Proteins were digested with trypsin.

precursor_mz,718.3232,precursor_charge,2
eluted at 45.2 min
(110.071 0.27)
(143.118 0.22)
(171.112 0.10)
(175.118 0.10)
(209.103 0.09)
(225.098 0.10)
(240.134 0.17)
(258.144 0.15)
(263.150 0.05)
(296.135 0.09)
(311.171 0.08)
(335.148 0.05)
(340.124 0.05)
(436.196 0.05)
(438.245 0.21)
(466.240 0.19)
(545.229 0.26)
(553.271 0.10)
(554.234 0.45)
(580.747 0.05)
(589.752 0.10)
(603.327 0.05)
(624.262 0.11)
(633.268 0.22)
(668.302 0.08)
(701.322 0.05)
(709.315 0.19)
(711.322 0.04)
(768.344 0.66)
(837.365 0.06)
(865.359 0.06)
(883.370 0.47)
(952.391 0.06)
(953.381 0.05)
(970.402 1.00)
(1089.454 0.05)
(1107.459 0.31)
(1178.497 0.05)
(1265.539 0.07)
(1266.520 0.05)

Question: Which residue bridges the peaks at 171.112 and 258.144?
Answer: The residue matching the gap of 87.032 is serine (S), residue mass 87.032.

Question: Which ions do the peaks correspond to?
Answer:
175.118	y1
335.148	y2
436.196	y3
711.322	y5
768.344	y6
883.370	y7
970.402	y8
1107.459	y9
554.234	y9 2+
1178.497	y10
589.752	y10 2+
1265.539	y11
633.268	y11 2+
171.112	b2
258.144	b3
466.240	b5
553.271	b6
668.302	b7
865.359	y7-H2O
952.391	y8-H2O
953.381	y8-NH3
1089.454	y9-H2O
545.229	y9-H2O 2+
580.747	y10-H2O 2+
624.262	y11-H2O 2+
240.134	b3-H2O
311.171	b4-H2O
143.118	a2
438.245	a5
709.315	precursor-H2O 2+
209.103	int(AH)
225.098	int(HS)
296.135	int(SAH)
340.124	int(HSN(deam))
110.071	immonium H

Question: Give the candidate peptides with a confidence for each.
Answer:
1. GISAHSN(deam)GFQTC(cam)R	99%

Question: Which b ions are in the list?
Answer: b2, b3, b5, b6 and b7.

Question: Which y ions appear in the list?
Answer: y1, y2, y3, y5, y6, y7, y8, y9, y10 and y11.